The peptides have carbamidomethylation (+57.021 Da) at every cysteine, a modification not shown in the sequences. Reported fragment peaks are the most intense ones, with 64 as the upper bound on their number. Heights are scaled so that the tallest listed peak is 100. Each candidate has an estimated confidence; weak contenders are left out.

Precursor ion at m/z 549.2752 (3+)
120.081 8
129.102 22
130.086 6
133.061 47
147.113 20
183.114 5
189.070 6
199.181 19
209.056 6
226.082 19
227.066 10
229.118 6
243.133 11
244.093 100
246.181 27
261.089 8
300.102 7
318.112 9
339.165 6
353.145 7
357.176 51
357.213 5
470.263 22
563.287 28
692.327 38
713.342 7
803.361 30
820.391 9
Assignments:
ion	m/z
y1-H2O+	129.102
y1-NH3+	130.086
y1+	147.113
int. GM	189.070
b2-H2O+	226.082
b2-NH3+	227.066
int. EV	229.118
int. LE	243.133
b2+	244.093
y2+	246.181
int. ME	261.089
int. EGM-H2O	300.102
int. EGM	318.112
b3-H2O+	339.165
b3+	357.176
y3-H2O+	357.213
b4+	470.263
y5+	563.287
y6+	692.327
b6+	713.342
y7-NH3+	803.361
y7+	820.391
Leading candidate: DQLLENLQEGMEVK (99%)
Bonds covered: 9 of 13; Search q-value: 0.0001; Protein: Small ribosomal subunit protein bS1 (rpsA, P0AG69); Position in protein: 183-196

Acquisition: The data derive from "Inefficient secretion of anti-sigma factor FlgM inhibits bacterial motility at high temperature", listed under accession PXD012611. Sample species: Escherichia coli. Recorded for this sample: run type: fraction series; material: cells; pool: peptides of all growth temperatures (37°C and 42°C); extract: high pH reversed-phase peptide fraction. Proteolysis: trypsin. Measurements were performed with Q Exactive as the instrument.